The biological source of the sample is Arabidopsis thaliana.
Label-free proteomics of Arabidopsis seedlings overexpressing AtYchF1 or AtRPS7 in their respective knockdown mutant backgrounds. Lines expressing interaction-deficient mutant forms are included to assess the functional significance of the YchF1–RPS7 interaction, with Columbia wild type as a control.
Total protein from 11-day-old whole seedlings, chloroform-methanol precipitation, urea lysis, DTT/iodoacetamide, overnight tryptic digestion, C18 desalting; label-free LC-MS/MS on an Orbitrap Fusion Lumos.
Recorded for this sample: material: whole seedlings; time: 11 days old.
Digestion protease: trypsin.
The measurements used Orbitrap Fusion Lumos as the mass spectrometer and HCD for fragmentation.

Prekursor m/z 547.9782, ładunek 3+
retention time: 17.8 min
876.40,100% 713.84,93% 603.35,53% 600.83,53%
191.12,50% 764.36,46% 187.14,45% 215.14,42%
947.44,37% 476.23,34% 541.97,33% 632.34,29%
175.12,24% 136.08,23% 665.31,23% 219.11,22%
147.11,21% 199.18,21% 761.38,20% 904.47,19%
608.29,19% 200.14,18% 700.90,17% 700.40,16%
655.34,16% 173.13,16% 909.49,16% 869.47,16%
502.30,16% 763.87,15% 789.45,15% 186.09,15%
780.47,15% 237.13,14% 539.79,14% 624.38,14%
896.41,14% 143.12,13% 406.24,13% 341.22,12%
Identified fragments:
mz,ion
175.12,y1
502.30,y4
603.35,y5
789.45,y7
904.47,y8
600.83,y11^2+
700.40,y13^2+
215.14,a2
541.97,precursor-18^3+
700.90,y13^2+ isotope
Suggested sequence: EIAKPAKDSVTEVVR
Certainty: confident
Other contenders: n/a
PTMs: none
Formula: C71H124N20O24
Calculated monoisotopic mass: 1640.9097 Da
Intensity explained: 26%
Another precursor seems to contribute: FADESEQIR (2+), giving b2 219.11, y5 632.34, y6 761.38, y7 876.40, y8 947.44